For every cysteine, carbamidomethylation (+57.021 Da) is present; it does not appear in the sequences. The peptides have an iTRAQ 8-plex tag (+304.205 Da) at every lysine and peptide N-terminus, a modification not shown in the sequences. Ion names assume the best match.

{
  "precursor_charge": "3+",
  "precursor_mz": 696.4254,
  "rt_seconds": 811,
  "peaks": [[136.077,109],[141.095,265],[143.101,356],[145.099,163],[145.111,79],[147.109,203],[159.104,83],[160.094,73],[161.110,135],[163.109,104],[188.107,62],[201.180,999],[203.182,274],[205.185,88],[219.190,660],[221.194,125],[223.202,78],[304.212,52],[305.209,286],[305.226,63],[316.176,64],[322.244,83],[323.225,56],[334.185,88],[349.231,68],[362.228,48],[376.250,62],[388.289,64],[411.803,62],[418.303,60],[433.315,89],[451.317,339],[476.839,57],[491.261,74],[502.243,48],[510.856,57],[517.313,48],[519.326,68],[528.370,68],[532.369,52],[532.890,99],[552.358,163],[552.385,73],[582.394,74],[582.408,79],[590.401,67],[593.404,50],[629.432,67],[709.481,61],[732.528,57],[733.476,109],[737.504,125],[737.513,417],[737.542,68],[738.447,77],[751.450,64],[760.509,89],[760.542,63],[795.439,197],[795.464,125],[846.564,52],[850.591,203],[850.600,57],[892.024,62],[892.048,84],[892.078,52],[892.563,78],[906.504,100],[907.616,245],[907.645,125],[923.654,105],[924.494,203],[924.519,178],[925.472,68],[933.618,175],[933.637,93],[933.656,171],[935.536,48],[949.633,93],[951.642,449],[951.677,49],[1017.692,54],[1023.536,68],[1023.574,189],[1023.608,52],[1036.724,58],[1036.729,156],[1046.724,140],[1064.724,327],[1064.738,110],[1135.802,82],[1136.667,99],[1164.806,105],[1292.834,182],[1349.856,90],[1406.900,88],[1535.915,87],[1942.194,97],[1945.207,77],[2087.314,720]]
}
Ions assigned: 451.317 -> y1; 552.358 -> y2; 795.439 -> y5; 924.494 -> y6; 1023.574 -> y7; 1136.667 -> y8; 737.513 -> b1; 850.600 -> b2; 951.642 -> b3; 1064.724 -> b4; 582.408 -> b5^2; 1292.834 -> b6; 1349.856 -> b7; 1406.900 -> b8; 1535.915 -> b9; 933.637 -> b3-H2O; 1046.724 -> b4-H2O; 923.654 -> a3; 1036.729 -> a4
Best hit: KLTIVEGGETK 0.99
PTMs: only the fixed ones; Formula: C72[13C]21H163N22[15N]3O27; Calculated mass: 2086.2766 Da; Matched intensity: 26%; Protein: Bet v I/Major latex protein domain-containing protein (Ahy_A01g001027, A0A445ELU7)

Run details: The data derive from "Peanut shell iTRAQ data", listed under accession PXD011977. The sample comes from Arachis hypogaea. Experimental condition: run type: fraction series; material: shell; extract: high-pH reversed-phase peptide fraction; itraq channels: mixed treatment conditions. Digestion: trypsin. Tandem mass spectra were obtained on TripleTOF 5600.